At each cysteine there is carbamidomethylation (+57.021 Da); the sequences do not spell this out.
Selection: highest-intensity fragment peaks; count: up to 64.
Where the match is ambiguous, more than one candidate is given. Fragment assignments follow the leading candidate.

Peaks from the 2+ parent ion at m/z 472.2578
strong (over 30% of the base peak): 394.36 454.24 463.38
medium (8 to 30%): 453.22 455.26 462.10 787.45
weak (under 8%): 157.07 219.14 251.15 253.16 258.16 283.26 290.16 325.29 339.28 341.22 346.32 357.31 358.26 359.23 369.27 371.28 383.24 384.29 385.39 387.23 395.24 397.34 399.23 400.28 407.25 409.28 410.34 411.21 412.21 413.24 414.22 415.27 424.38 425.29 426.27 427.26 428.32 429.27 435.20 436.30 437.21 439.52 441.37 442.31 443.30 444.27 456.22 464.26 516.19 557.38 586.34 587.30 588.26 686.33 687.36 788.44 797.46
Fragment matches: 157.07 -> b2; 258.16 -> b3; 357.31 -> y3; 369.27 -> b4-18; 394.36 -> y7^2; 428.32 -> y4; 463.38 -> parent-18^2; 516.19 -> b5; 557.38 -> y5; 587.30 -> b6; 588.26 -> b6+i; 686.33 -> y6; 687.36 -> y6+i; 787.45 -> y7; 788.44 -> y7+i; 797.46 -> b8
First choice: GVTEEAPLK (99%)
Molecular formula: C41H70N10O15; Monoisotopic mass: 942.5022 Da; Intensity explained: 49%; Bonds covered: 6 of 8; From protein: Alpha-1-antitrypsin (SERPINA1, P01009); Location: 344-352; Neutral mass: 942.501 Da; Cleavage: one end was not made by the enzyme

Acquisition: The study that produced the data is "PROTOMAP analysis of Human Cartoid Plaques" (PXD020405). Sample source (organism): Homo sapiens. Sample conditions: material: carotid atherosclerotic plaque tissue; clinical group: carotid atherosclerosis; method: SDS-PAGE in-gel tryptic digest, label-free LC-MS/MS; fraction: gel band 9. Proteolysis: trypsin. Ion dissociation was performed by CID. Fragment tolerance: 0.5 m/z.